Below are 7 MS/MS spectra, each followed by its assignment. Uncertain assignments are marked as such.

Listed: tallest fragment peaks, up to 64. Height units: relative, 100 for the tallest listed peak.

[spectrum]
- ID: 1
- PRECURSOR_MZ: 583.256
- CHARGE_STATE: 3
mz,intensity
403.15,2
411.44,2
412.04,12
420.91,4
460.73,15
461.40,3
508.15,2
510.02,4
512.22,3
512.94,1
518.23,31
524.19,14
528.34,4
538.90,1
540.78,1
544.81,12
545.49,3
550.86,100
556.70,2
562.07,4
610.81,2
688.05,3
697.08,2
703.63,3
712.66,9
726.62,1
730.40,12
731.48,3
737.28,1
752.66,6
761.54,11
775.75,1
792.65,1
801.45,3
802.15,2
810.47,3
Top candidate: unassigned

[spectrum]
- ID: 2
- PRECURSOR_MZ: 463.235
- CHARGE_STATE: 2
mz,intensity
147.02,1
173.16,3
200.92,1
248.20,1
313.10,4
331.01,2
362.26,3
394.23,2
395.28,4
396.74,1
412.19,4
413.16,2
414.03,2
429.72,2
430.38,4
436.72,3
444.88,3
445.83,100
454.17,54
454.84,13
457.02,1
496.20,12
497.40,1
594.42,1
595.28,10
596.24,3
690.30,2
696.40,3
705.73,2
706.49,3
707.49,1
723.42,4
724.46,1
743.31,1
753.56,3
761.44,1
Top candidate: TAGVS[+79.9663]VRR
P(correct): 0.30
Peak identities:
* 173.16 = b2
* 430.38 = y3
* 454.17 = precursor-18^2+
* 496.20 = b5
* 497.40 = b6-98
* 595.28 = b6
* 596.24 = b6 isotope
* 696.40 = y5
* 723.42 = a7
* 753.56 = y6

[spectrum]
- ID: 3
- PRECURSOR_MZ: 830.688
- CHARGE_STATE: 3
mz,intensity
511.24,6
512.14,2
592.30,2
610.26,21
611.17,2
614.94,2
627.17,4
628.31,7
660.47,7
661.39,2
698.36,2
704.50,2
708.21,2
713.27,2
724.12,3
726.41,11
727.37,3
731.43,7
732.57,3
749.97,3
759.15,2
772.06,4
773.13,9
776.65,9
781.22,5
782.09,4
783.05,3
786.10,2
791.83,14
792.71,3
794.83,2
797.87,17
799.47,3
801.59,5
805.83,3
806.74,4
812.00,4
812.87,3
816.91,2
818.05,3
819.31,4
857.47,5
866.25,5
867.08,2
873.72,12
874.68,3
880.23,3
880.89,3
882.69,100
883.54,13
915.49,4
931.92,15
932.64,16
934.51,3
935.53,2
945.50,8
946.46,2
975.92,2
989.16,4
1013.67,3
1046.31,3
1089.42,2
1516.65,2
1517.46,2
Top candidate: IAIS[+79.9663]M[+15.9949]NESETGFVS[+79.9663]STEVEKR
P(correct): 0.15
Alternatives: IAIS[+79.9663]M[+15.9949]NESETGFVSS[+79.9663]TEVEKR [0.15]; IAIS[+79.9663]M[+15.9949]NESET[+79.9663]GFVSSTEVEKR [0.10]; IAIS[+79.9663]M[+15.9949]NESETGFVSST[+79.9663]EVEKR [0.05]
The fragments leave the site open.
Peak identities (best match):
* 628.31 = b6-98
* 708.21 = b6-18
* 726.41 = b6
* 727.37 = b6 isotope
* 773.13 = b14-98^2+
* 882.69 = y15^2+
* 1013.67 = y17^2+

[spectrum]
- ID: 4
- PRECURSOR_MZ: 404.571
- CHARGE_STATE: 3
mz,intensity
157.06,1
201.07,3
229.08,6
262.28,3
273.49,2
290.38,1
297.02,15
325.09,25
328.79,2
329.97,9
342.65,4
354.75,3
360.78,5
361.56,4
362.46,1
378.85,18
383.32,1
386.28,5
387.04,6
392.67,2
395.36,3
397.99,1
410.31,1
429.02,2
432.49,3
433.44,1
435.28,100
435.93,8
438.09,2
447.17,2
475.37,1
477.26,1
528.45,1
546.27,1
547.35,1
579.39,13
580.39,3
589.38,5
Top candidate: EGGVLPGIKVDK
P(correct): 0.65
Peak identities:
* 262.28 = y2
* 297.02 = b7-18^2+
* 325.09 = b4-18
* 378.85 = y7^2+
* 435.28 = y8^2+

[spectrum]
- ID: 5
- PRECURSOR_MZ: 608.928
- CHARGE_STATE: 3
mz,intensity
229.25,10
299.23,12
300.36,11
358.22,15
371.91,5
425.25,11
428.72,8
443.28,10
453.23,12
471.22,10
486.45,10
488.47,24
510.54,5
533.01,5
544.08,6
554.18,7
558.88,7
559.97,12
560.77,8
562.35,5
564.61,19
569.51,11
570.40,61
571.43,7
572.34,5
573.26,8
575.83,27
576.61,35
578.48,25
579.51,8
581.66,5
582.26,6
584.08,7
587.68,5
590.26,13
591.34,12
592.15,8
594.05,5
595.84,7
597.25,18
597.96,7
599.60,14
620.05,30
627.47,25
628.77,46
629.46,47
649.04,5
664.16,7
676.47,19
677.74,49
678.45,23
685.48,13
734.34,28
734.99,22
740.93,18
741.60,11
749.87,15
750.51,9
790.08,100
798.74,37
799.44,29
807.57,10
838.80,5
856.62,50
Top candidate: LDEITS[+79.9663]DDDQFYKR
P(correct): 0.95
Modifications: phosphorylation on S6 | Monoisotopic mass: 1823.7615 Da | Explained intensity: 37% | Bond coverage: 8 of 13
Peak identities:
* 229.25 = b2
* 358.22 = b3
* 428.72 = y6^2+
* 453.23 = b4-18
* 471.22 = b4
* 486.45 = y7^2+
* 544.08 = y8^2+
* 576.61 = precursor-98^3+
* 578.48 = y9-98^2+
* 627.47 = y9^2+
* 628.77 = y10-98^2+
* 677.74 = y10^2+
* 685.48 = y11-98^2+
* 734.34 = y11^2+
* 741.60 = y5
* 749.87 = y12-98^2+
* 798.74 = y12^2+
* 807.57 = y13-98^2+
* 856.62 = y6 or y13^2+

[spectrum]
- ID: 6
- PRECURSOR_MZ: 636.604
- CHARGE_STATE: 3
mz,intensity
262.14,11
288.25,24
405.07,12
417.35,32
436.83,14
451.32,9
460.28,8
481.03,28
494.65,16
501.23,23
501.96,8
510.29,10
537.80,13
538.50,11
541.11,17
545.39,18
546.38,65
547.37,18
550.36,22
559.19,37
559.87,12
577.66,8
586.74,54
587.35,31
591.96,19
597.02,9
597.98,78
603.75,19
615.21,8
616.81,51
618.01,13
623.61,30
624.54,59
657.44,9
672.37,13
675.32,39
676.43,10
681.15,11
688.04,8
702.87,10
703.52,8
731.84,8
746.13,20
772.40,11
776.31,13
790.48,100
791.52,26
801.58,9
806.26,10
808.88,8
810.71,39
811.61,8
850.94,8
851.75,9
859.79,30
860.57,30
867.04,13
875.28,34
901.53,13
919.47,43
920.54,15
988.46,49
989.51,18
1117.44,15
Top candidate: S[+79.9663]TSFKDEIEDEEELR isolated at M+1
P(correct): 0.90
Modifications: phosphorylation on S1 | Monoisotopic mass: 1905.7881 Da | Explained intensity: 55% | Bond coverage: 10 of 14
Peak identities:
* 288.25 = y2
* 417.35 = y3
* 460.28 = y7^2+
* 494.65 = b8^2+
* 510.29 = b9-98^2+
* 546.38 = y4
* 547.37 = y4 isotope
* 550.36 = b9-18^2+
* 559.19 = b9^2+
* 603.75 = precursor-98^3+
* 616.81 = b10^2+
* 657.44 = y5-18
* 672.37 = b11-18^2+
* 675.32 = y5
* 676.43 = y5 isotope
* 702.87 = y11^2+
* 746.13 = b12^2+ or b6
* 772.40 = y6-18
* 776.31 = y12^2+
* 790.48 = y6
* 791.52 = y6 isotope
* 801.58 = b13-18^2+
* 810.71 = b13^2+
* 867.04 = b14^2+
* 875.28 = b7
* 919.47 = y7
* 920.54 = y7 isotope
* 988.46 = b8
* 989.51 = b8 isotope
* 1117.44 = b9

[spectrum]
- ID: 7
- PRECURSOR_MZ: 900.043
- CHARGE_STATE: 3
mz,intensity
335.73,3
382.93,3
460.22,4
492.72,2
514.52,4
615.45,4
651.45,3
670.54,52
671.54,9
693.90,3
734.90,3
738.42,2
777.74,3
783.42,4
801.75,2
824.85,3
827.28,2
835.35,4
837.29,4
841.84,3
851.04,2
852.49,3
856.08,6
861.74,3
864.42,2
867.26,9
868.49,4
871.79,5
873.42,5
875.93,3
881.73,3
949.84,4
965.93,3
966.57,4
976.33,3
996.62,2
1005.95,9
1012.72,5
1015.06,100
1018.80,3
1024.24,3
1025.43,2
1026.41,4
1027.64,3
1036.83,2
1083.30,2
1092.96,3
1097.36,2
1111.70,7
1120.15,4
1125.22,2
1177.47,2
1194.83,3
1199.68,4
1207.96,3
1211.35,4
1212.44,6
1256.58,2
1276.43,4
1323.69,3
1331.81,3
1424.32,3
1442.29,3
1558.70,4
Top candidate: VIAS[+79.9663]DDDDDADDDDEDNIPISILK
P(correct): 0.90
Modifications: phosphorylation on S4 | Monoisotopic mass: 2697.1066 Da | Explained intensity: 57% | Bond coverage: 7 of 23
Peak identities:
* 615.45 = b12-98^2+
* 670.54 = y6
* 671.54 = y6 isotope
* 852.49 = b16-98^2+
* 867.26 = precursor-98^3+
* 965.93 = b18-98^2+
* 1005.95 = b18-18^2+
* 1012.72 = y9
* 1015.06 = b18^2+
* 1026.41 = b9
* 1097.36 = b10
* 1120.15 = b20^2+
* 1207.96 = y21^2+
* 1212.44 = b11

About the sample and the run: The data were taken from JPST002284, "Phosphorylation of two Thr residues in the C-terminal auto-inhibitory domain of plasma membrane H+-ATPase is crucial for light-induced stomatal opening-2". The sample under study is from Arabidopsis thaliana. The digestion used trypsin. Instrument | LTQ Orbitrap. Expect fragment mass errors of up to 0.5 m/z.